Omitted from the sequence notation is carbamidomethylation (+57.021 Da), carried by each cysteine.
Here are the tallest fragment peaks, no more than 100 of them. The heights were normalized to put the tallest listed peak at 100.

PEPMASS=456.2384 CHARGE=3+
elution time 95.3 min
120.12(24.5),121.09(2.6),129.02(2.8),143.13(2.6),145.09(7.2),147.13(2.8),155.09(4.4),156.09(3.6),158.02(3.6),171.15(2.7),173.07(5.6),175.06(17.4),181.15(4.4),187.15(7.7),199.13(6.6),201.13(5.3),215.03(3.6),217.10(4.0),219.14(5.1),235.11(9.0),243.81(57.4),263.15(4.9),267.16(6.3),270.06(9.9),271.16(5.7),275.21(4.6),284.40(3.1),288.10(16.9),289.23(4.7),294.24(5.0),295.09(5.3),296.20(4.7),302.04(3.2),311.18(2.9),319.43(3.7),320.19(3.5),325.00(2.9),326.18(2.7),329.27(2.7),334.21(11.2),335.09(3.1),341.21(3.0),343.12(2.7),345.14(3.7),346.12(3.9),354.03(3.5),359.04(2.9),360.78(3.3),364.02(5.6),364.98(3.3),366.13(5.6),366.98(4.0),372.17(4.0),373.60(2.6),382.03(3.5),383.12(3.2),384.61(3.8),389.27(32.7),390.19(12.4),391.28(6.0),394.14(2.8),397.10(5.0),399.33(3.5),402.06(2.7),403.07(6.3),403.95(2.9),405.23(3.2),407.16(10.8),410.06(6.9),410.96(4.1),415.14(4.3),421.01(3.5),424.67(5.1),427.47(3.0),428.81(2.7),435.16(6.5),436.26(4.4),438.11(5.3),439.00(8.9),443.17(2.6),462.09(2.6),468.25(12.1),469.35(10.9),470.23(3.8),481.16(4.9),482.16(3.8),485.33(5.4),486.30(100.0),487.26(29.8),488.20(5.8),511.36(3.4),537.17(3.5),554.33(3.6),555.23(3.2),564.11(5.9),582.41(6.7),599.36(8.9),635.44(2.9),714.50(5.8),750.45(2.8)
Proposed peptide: ATDFFADIPTIR (confidence 99%)
Mods: none | Precursor error: +0.4 ppm | Bond coverage: 6 of 11 | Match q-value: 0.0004 | Precursor neutral mass: 1365.693 Da | Residues the ladder does not order: A1-T2, D3-F4, F5-D7, T10-I11
Annotation: y4 = 486.30, y4++ = 243.81, y3 = 389.27, y4 M+1 = 487.26, imm. F = 120.12, y1 = 175.06, b3 or y2 = 288.10, y4-H2O = 468.25, a4 = 407.16, b3-H2O = 270.06, y5 = 599.36, b4 = 435.16, b2 = 173.07

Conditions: Species in the dataset: Rhizobium sp. Leaf68 and Sphingomonas sp. Leaf257. The enzyme used for digestion was trypsin. Which instrument and fragmentation? Orbitrap Fusion and HCD. Fragment m/z values are accurate only to about 0.5.